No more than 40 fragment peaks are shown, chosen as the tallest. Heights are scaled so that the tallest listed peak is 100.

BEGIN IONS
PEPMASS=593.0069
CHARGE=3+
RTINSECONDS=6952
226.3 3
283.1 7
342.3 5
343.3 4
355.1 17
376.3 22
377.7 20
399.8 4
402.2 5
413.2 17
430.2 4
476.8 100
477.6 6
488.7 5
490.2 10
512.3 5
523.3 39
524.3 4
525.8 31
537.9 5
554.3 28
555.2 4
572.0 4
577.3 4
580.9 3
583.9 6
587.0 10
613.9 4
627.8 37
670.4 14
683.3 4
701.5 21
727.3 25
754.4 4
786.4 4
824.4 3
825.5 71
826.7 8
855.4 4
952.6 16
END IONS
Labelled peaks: 343.3 = b1, 376.3 = y1, 377.7 = b5^2, 399.8 = y5^2, 413.2 = b6^2, 476.8 = y7^2, 490.2 = b8^2, 512.3 = y8^2, 523.3 = y2, 524.3 = y2 M+1, 525.8 = b9^2, 554.3 = b10^2, 587.0 = parent-H2O^3, 627.8 = b11^2, 670.4 = y3, 683.3 = b4, 701.5 = b12^2, 727.3 = y4, 754.4 = b5, 825.5 = b6, 826.7 = b6 M+1, 855.4 = y6, 952.6 = y7
Best match: (+229.16)-IPDQAAPGAGFFK(+229.16) (0.99)
Elemental formula: C78[13C]8H131N17[15N]2O21; Calculated mass: 1775.9976 Da; Mass error: +0.7 ppm; Share of listed intensity explained: 85%; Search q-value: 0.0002; Measured neutral mass: 1775.999 Da; Residues the ladder does not order: P2-Q4

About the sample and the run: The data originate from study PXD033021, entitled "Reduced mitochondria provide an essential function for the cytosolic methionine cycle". Sample from Paratrimastix pyriformis. Sample details: material: cells; tmt channels: differential centrifugation subcellular fractions (LOPIT). Proteins were cut into peptides with trypsin. Acquisition: CID on Orbitrap Fusion. Fragments were measured at unit resolution, so match them within 0.5 m/z.